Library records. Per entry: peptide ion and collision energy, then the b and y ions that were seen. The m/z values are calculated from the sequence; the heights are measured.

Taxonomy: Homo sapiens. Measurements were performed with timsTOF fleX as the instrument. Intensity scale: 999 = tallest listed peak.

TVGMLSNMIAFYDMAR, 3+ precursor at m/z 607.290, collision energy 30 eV
655.29 999 y5
834.38 408 b8
873.39 644 y7
947.47 552 b9
986.48 618 y8
1018.51 683 b10

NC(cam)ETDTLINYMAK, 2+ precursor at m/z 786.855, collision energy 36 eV
620.20 458 b5
852.46 666 y7
947.41 687 b8
953.51 999 y8
1061.46 229 b9
1068.54 728 y9
1169.59 978 y10
1298.63 479 y11

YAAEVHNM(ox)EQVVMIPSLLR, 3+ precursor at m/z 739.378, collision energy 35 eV
595.25 626 b10 2+
829.50 203 y7
928.56 220 y8
991.51 474 y17 2+
1027.03 999 y18 2+
1027.63 813 y9
1061.44 339 b9